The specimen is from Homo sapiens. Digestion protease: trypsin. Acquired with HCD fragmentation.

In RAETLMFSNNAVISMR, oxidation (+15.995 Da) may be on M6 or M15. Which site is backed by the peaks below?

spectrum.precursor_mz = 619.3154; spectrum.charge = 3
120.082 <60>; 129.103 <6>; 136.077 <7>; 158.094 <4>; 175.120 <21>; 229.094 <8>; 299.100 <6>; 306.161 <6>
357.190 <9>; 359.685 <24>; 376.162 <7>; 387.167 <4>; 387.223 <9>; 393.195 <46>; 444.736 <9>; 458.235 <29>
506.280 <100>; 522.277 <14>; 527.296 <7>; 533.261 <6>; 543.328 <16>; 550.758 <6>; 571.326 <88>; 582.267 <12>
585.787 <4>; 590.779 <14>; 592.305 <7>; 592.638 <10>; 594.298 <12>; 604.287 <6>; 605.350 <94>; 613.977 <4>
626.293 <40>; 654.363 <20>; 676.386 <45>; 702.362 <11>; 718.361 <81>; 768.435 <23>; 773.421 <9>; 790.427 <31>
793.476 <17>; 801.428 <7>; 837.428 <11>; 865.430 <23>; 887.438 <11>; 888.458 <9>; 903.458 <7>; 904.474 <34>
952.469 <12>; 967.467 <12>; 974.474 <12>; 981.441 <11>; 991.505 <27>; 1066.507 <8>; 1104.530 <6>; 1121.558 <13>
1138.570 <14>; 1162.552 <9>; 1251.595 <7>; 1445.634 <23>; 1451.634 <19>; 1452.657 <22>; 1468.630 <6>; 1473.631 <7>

What is seen for y4 at 506.280, y5 at 605.350 and b6 at 718.361 fits M6 and does not fit M15. The position is M6, as in RAETLM[Oxidation]FSNNAVISMR.

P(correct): 0.99
Fragment matches:
| m/z | ion |
|---|---|
| 506.28 | y4 |
| 605.35 | y5 |
| 571.33 | b5 |
| 718.36 | b6 |
| 120.08 | imm F |
| 393.20 | y3 |
| 676.39 | y6 |
| 626.29 | b11^2 |
| 904.47 | y8 |
| 790.43 | y7 |
| 458.24 | b4 |
| 991.51 | y9 |
| 359.69 | b6^2 |
| 865.43 | b7 |
| 175.12 | y1 |
| 654.36 | b6-CH4SO |
| 543.33 | a5 |
| 1138.57 | y10 |
| 590.78 | b10^2 |
| 1121.56 | y10-NH3 |
| 582.27 | b10-NH3^2 |
| 952.47 | b8 |
| 974.47 | y9-NH3 |
| 887.44 | y8-NH3 |
| 888.46 | b8-CH4SO |
| 357.19 | b3 |
| 1162.55 | b10-H2O |
| 1066.51 | b9 |
| 229.09 | internal NN |
| 801.43 | b7-CH4SO |
| 1251.60 | b11 |
| 306.16 | y2 |
| 158.09 | y1-NH3 |
| 387.17 | internal SNNA |